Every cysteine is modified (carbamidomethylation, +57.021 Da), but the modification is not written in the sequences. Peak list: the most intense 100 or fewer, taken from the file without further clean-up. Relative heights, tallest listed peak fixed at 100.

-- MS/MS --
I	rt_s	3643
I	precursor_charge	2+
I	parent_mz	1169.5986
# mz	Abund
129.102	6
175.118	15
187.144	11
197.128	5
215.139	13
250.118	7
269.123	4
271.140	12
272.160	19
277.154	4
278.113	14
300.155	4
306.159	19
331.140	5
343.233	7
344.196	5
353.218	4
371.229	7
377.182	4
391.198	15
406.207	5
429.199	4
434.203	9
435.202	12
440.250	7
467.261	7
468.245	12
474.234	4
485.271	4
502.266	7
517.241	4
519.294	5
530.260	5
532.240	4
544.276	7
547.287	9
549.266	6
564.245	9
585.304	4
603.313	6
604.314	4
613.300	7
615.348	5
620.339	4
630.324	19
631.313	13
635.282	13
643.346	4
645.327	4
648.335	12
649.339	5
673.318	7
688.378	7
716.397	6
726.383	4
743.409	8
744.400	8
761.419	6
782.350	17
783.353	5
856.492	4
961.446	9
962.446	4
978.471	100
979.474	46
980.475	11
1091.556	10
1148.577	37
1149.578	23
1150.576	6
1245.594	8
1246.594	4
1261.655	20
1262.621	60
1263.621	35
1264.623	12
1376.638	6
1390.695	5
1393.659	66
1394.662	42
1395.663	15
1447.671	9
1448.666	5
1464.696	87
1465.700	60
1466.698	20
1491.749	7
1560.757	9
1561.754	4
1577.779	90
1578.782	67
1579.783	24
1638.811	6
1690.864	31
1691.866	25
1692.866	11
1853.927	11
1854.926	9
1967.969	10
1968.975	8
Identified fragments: 175.118 -> y1 +R; 306.159 -> y2 +M; 435.202 -> y3 +E; 564.245 -> y4 +E; 635.282 -> y5 +A; 782.350 -> y6 +F; 978.471 -> y8 +PV; 1091.556 -> y9 +L; 1148.577 -> y10 +G; 1262.621 -> y11 +N; 1393.659 -> y12 +M; 1464.696 -> y13 +A; 1577.779 -> y14 +L; 1690.864 -> y15 +I; 1853.927 -> y16 +Y; 1967.969 -> y17 +N; 215.139 -> b2 +TL; 272.160 -> b3 +G; 371.229 -> b4 +V; 485.271 -> b5 +N; 648.335 -> b6 +Y; 761.419 -> b7 +I; 961.446 -> y8-NH3; 1245.594 -> y11-NH3; 1376.638 -> y12-NH3; 1447.671 -> y13-NH3; 1560.757 -> y14-NH3; 197.128 -> b2-H2O; 353.218 -> b4-H2O; 467.261 -> b5-H2O; 468.245 -> b5-NH3; 630.324 -> b6-H2O; 631.313 -> b6-NH3; 743.409 -> b7-H2O; 856.492 -> b8-H2O; 187.144 -> a2; 343.233 -> a4; 620.339 -> a6; 250.118 -> int. NY-CO; 271.140 -> int. GVN; 277.154 -> int. YI; 278.113 -> int. NY; 344.196 -> int. PVF; 377.182 -> int. VNY; 391.198 -> int. NYI; 434.203 -> int. GVNY; 544.276 -> int. PVFAE; 673.318 -> int. PVFAEE; 649.339 -> b6 M+1; 783.353 -> y6 M+1; 962.446 -> y8-NH3 M+1; 979.474 -> y8 M+1; 980.475 -> y8 M+2; 1149.578 -> y10 M+1; 1150.576 -> y10 M+2; 1246.594 -> y11-NH3 M+1; 1263.621 -> y11 M+1; 1264.623 -> y11 M+2; 1394.662 -> y12 M+1; 1395.663 -> y12 M+2; 1448.666 -> y13-NH3 M+1; 1465.700 -> y13 M+1; 1466.698 -> y13 M+2; 1561.754 -> y14-NH3 M+1; 1578.782 -> y14 M+1; 1579.783 -> y14 M+2; 1691.866 -> y15 M+1; 1692.866 -> y15 M+2; 1854.926 -> y16 M+1; 1968.975 -> y17 M+1
Rank 1: TLGVNYILAMNGLPVFAEEMR - confident, 99%
PTMs: none; Calculated mass: 2337.1861 Da; Mass error: -1.5 ppm; Share of listed intensity explained: 88%; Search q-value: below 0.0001; Observed mass: 2337.183 Da; Residues whose order the peaks leave open: T1-L2, P14-V15

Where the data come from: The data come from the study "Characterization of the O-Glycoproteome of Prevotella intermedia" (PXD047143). Sample organism: Prevotella intermedia ATCC 25611 = DSM 20706. The sample: strain: ATCC 25611. Digest: trypsin. Recorded on Orbitrap Fusion Lumos.